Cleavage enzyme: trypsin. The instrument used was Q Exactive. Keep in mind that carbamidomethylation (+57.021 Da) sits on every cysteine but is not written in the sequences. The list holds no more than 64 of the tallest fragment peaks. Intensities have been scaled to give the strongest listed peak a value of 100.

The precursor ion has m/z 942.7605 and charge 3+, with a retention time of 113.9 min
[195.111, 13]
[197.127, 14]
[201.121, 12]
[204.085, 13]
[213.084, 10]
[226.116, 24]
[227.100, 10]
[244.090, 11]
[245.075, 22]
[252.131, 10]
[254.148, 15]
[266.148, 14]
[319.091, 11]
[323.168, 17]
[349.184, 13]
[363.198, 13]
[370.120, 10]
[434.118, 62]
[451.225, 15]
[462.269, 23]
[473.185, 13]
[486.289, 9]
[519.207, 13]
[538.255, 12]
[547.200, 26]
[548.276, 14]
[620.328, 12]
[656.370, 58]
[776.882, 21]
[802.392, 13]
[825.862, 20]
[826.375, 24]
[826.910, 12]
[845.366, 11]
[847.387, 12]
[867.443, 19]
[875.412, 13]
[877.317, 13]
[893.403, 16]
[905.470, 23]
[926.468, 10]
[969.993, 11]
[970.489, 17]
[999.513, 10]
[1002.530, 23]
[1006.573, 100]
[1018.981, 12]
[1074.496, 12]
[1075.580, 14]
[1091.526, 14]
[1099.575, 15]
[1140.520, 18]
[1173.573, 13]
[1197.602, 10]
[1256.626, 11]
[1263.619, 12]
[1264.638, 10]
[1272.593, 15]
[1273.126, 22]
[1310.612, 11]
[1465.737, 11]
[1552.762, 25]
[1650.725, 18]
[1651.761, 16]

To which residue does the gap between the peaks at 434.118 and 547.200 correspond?
Gap 113.082: leucine or isoleucine (L/I), residue mass 113.084.

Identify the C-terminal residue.
Lysine, i.e. K.

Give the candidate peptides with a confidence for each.
[+42.0106]-M[+15.9949]EDIDQSSLVSSSTDS[+79.9663]PPRPPPAFK
Posterior probability: 98%

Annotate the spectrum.
195.111 -> internal PP, 201.121 -> internal SL, 244.090 -> internal DQ, 245.075 -> internal ED, 266.148 -> internal PPA, 319.091 -> b2, 363.198 -> internal PPPA, 370.120 -> b3-64, 434.118 -> b3, 462.269 -> y4, 473.185 -> internal EDID, 519.207 -> a4, 547.200 -> b4, 656.370 -> y6, 776.882 -> y15-98^2, 825.862 -> y15^2, 875.412 -> y16^2, 877.317 -> b7, 926.468 -> y18-98^2, 969.993 -> y19-98^2, 970.489 -> y19-98^2 iso1, 1006.573 -> y9, 1018.981 -> y19^2, 1074.496 -> y20-17^2, 1075.580 -> y10-98, 1091.526 -> y21-98^2, 1140.520 -> y21^2, 1173.573 -> y10, 1465.737 -> y14-98, 1552.762 -> y15-98, 1650.725 -> y15

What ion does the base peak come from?
m/z 1006.573 is assigned as y9, that is, the last 9 residues (PPRPPPAFK), charge 1+.

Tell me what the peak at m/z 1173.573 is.
You are looking at y10 at m/z 1173.573, which corresponds to the last 10 residues (SPPRPPPAFK), charge 1+.